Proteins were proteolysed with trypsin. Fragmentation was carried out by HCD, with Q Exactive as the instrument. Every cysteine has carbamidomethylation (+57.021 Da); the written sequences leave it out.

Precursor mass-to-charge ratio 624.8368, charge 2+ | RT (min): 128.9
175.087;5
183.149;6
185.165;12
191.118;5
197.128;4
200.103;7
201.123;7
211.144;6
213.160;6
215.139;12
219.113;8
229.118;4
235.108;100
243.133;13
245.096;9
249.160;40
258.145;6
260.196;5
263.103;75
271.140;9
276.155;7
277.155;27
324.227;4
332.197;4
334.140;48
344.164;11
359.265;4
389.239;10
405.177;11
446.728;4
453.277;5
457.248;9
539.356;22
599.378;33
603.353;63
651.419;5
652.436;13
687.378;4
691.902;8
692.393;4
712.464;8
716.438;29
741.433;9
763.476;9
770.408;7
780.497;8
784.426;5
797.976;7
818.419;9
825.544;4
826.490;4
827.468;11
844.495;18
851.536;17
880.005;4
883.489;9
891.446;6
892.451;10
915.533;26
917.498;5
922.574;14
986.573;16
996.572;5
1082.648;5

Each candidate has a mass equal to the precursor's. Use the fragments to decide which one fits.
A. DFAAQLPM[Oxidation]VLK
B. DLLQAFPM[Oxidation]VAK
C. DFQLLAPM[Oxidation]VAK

A; DFAAQLPM[Oxidation]VLK.

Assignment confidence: 99%
Labelled peaks:
183.149 internal LP-CO
185.165 internal VL-CO
191.118 internal FA-CO
200.103 internal AQ
211.144 internal LP
213.160 internal VL
219.113 internal FA
235.108 a2
245.096 internal PM[Oxidation]
260.196 y2
263.103 b2
271.140 internal AAQ
334.140 b3
344.164 internal PM[Oxidation]V
359.265 y3
405.177 b4
457.248 internal LPM[Oxidation]V
539.356 y5-CH4SO
603.353 y5
652.436 y6-CH4SO
716.438 y6
780.497 y7-CH4SO
827.468 y7-NH3
844.495 y7
851.536 y8-CH4SO
915.533 y8
922.574 y9-CH4SO
986.573 y9
Apparently also in the isolation window: IYLVGDKEQIIPILEK (3+, m/z 624.37): y2 276.155, b2 277.155, y3 389.239, y5 599.378, y6 712.464, y7 825.544, y9 1082.648